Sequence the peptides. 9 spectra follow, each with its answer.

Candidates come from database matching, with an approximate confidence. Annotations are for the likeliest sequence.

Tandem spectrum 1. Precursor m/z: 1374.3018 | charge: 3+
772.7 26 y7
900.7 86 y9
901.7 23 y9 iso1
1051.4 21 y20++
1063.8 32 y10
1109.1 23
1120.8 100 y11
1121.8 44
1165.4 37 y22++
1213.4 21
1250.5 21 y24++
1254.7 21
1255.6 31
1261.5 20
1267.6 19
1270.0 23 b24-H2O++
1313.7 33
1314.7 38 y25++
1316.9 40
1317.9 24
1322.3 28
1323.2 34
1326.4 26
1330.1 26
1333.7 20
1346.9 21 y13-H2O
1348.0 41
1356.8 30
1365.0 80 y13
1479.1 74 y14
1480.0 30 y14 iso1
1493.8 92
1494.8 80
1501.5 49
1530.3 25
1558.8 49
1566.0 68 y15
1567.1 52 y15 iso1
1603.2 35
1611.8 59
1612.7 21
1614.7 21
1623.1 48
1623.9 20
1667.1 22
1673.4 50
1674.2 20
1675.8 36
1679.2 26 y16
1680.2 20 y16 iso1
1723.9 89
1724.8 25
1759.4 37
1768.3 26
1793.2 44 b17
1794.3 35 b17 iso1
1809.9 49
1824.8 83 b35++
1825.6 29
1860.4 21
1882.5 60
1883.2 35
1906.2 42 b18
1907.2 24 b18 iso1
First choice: SAIMTTATTQDDEKEGILDYDGSLSNPFGYGAGQIDPSR
Conf.: good
PTMs: none; Bond coverage: 14 of 38; Protein match: Peptidase S8/S53 domain-containing protein (SELMODRAFT_187138, D8TBN0); Order not fixed by the main ion series: S1-K14, G16-I17, Y20-S23, P27-F28, G31-A32, G33-I35, D36-R39

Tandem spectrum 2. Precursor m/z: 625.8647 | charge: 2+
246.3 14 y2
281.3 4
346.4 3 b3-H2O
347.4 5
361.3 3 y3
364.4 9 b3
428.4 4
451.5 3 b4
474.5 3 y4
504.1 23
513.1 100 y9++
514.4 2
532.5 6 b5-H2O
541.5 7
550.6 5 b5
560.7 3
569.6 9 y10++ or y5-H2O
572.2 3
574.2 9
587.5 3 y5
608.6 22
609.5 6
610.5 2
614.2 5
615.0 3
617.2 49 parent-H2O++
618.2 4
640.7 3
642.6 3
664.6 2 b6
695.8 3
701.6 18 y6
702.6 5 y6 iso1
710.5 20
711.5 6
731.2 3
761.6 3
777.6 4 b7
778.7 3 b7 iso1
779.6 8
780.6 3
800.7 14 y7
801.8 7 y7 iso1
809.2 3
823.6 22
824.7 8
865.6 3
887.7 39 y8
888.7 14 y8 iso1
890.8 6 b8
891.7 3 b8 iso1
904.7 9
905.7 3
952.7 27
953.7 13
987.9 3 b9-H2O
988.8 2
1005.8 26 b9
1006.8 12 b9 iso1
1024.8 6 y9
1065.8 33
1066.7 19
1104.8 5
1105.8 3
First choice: LLHSVNLIDAR
Conf.: firm
PTMs: none; Bond coverage: 8 of 10; Protein match: protein-disulfide reductase (SELMODRAFT_440252, D8RAI0); Order not fixed by the main ion series: A10-R11

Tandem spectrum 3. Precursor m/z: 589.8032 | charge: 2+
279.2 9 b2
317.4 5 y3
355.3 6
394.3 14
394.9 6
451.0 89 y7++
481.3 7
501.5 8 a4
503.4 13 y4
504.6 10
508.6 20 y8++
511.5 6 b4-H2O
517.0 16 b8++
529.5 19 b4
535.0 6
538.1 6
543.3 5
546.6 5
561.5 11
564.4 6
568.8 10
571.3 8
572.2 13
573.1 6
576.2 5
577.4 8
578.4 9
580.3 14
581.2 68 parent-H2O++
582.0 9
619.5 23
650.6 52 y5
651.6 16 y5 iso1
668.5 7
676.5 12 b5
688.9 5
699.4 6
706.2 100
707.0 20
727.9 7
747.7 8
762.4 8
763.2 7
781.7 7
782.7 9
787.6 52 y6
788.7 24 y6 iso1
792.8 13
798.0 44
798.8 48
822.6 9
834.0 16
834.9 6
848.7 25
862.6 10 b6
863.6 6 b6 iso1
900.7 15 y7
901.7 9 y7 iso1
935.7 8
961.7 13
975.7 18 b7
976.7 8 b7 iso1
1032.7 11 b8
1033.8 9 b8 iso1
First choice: YDIHFWLGK
Conf.: firm
PTMs: none; Bond coverage: 8 of 8; Order not fixed by the main ion series: none

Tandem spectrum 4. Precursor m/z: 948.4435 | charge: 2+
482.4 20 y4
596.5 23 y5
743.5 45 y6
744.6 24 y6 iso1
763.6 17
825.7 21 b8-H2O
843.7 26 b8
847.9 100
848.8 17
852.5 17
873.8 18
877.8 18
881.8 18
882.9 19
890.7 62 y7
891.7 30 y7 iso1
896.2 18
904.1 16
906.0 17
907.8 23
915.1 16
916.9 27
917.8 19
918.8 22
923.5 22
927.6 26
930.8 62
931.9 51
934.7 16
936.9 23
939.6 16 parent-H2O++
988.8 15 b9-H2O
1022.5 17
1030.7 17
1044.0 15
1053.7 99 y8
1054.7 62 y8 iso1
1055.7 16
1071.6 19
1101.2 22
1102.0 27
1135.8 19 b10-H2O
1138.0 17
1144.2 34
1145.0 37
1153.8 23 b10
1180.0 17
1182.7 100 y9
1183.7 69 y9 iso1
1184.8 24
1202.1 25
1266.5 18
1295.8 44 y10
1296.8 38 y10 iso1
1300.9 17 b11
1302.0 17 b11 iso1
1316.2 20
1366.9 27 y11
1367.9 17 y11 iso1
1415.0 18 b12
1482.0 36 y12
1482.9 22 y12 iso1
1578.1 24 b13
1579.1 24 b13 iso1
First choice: TTLVDALEYM[Oxidation]FNYSGR
Conf.: firm
PTMs: oxidation on M10; Bond coverage: 10 of 15; Order not fixed by the main ion series: T1-V4, S14-R16

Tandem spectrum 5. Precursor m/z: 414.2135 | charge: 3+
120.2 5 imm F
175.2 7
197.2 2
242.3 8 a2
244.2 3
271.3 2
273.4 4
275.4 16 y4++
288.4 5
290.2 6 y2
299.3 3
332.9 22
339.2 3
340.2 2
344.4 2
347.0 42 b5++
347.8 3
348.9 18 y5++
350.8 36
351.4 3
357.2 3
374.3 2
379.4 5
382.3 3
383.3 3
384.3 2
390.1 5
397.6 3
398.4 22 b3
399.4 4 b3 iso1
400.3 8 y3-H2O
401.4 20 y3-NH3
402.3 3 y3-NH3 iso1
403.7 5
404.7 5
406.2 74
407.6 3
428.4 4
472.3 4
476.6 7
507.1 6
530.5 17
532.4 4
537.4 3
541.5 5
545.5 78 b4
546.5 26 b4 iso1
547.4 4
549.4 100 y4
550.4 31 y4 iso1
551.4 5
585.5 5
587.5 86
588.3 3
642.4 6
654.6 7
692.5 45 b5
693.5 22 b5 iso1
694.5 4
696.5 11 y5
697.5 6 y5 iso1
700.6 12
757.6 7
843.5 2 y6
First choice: RLQFFMQDR
Conf.: firm
PTMs: none; Bond coverage: 4 of 8; Order not fixed by the main ion series: R1-Q3, M6-Q7, D8-R9

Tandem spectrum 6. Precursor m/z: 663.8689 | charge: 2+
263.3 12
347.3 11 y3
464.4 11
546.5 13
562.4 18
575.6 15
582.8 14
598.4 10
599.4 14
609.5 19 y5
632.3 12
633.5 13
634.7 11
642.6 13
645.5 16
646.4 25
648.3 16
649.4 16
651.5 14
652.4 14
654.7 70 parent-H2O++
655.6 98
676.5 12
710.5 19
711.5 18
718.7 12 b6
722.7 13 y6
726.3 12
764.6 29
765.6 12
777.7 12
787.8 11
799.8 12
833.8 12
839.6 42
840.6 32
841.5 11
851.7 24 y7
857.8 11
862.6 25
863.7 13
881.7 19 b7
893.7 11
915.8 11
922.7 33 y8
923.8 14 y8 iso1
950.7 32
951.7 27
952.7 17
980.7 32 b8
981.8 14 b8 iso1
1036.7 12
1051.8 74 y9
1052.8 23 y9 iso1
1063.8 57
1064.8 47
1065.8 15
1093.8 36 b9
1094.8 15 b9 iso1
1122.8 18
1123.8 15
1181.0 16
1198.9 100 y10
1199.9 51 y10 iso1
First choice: KFEAEIYVLSK
Conf.: firm
PTMs: none; Bond coverage: 9 of 10; Protein match: Elongation factor Tu (SELMODRAFT_153081, D8S6G0); Order not fixed by the main ion series: S10-K11

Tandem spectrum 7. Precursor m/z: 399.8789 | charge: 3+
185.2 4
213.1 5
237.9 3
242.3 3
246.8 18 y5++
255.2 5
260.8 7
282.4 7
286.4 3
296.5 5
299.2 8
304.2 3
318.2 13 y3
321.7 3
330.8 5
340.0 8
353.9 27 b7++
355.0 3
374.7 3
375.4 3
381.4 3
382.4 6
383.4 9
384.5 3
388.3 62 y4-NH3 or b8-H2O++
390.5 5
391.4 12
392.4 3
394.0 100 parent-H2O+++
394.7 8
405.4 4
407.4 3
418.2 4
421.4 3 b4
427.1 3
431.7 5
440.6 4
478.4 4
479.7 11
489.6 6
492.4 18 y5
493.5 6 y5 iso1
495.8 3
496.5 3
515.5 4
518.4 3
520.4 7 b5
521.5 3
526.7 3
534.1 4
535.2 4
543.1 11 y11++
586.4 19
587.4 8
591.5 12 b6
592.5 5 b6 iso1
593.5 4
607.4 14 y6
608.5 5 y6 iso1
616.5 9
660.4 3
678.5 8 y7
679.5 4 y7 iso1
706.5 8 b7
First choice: IGHLVADSSGNK
Conf.: firm
PTMs: none; Bond coverage: 6 of 11; Protein match: LamG-like jellyroll fold domain-containing protein (SELMODRAFT_443264, D8RZZ1); Order not fixed by the main ion series: G2-L4, G10-K12

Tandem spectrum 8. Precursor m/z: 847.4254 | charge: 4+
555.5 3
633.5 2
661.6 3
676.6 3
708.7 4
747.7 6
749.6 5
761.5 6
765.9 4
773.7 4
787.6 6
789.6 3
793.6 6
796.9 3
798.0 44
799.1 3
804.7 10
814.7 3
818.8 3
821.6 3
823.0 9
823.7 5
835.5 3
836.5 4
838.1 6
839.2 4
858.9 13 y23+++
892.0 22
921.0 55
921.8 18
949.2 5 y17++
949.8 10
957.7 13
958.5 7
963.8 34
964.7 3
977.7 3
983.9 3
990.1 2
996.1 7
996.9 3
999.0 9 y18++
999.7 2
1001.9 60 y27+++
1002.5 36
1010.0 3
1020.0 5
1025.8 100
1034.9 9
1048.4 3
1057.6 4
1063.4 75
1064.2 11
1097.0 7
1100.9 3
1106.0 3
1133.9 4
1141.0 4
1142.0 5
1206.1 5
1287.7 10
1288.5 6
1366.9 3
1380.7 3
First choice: VTLADQSVYEADVVGFDEDKDVAVLHIDAPR
Conf.: good
PTMs: none; Bond coverage: 4 of 30; Order not fixed by the main ion series: V1-A4, D5-V8, Y9-V13, G15-R31

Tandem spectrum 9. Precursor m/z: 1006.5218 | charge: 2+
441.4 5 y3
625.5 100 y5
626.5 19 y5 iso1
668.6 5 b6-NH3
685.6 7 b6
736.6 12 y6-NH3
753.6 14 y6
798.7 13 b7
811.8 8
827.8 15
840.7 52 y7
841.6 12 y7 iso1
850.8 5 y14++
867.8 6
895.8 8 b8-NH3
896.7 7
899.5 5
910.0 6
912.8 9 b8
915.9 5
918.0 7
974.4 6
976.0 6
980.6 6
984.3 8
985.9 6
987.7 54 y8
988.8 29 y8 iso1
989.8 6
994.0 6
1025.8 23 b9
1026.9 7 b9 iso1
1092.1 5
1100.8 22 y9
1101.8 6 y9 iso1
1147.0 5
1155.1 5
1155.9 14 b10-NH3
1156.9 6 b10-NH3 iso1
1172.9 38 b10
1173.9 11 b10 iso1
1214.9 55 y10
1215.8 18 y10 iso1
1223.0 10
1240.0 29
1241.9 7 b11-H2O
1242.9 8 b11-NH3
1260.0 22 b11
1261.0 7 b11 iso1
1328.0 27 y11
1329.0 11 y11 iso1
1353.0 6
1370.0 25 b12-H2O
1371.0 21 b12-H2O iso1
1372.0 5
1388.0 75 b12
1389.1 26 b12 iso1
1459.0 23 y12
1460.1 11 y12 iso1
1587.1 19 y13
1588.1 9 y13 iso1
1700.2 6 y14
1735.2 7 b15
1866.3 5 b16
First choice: AQLLQMLNLFSQPSYMK
Conf.: firm
PTMs: none; Bond coverage: 13 of 16; Order not fixed by the main ion series: A1-L3, P13-S14

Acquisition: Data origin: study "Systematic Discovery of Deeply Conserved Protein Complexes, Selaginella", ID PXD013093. The biological source of the sample is Selaginella moellendorffii. Digestion was done with trypsin. The measurements were made on Orbitrap Fusion Lumos. Fragment tolerance: 0.5 m/z.